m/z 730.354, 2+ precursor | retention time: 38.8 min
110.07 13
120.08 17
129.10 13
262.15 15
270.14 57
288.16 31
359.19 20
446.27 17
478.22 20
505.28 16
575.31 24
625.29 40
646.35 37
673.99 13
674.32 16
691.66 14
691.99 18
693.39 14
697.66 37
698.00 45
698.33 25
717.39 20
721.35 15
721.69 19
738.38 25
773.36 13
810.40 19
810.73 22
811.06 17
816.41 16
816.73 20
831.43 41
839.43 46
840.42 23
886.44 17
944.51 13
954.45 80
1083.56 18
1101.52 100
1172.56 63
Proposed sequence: SSLAFDTLFSESR
ID confidence: 0.90
Calculated monoisotopic mass: 1458.6991 Da
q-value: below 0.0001
Neutral mass: 1458.693 Da
Interpreted peaks:
| m/z | ion |
|---|---|
| 120.08 | immonium F |
| 262.15 | y2 |
| 270.14 | b3-H2O |
| 288.16 | b3 |
| 359.19 | b4 |
| 478.22 | y4 |
| 625.29 | y5 |
| 721.35 | p-H2O^2 |
| 738.38 | y6 |
| 839.43 | y7 |
| 954.45 | y8 |
| 1101.52 | y9 |
| 1172.56 | y10 |
Probably mixed in: LREEMNIPVFHDDQHGTAVISGAALLNAAELTGR (5+), giving y4 446.27, y5 575.31, y6 646.35, y7 717.39, b6 773.36, y8 831.43, b7 886.44, y9 944.51

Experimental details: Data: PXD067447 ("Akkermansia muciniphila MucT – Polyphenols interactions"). In terms of species, the sample is from Akkermansia muciniphila ATCC BAA-835. Experimental condition: strain: MucT (ATCC BAA-835); material: cells; medium: basal medium; treatment: vehicle control; time: 12 h. Proteolytic enzyme: trypsin. Acquisition: HCD on Orbitrap Exploris 480.